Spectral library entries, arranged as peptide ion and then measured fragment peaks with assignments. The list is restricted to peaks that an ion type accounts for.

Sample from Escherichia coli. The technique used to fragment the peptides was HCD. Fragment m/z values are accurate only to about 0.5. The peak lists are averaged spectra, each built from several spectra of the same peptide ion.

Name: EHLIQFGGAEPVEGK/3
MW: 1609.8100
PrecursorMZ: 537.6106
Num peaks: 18
204.2 19 y2
333.2 28 y3
380.3 31 b3
441.8 15 b8++
475.3 19 b4-H2O
493.3 37 b4
494.3 15 b4 iso1
511.4 14 y5-H2O
529.4 100 y5
530.5 43 y5 iso1
621.4 36 b5
658.4 24 y6
729.4 14 y7
786.5 23 y8
843.3 46 y9
882.5 22 b8
990.5 12 y10
1082.5 15 b10
How sure: confident, 99%

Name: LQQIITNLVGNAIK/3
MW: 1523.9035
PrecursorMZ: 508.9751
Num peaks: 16
242.1 22 b2
342.2 21 a3
353.2 11 b3-NH3
370.2 42 b3
371.3 13 b3 iso1
455.3 17 a4
483.3 42 b4
502.3 100 y5
503.3 23 y5 iso1
568.4 15 a5
596.4 18 b5
601.4 80 y6
602.4 30 y6 iso1
714.5 14 y7
811.4 15 b7
929.6 11 y9
How sure: confident, 99%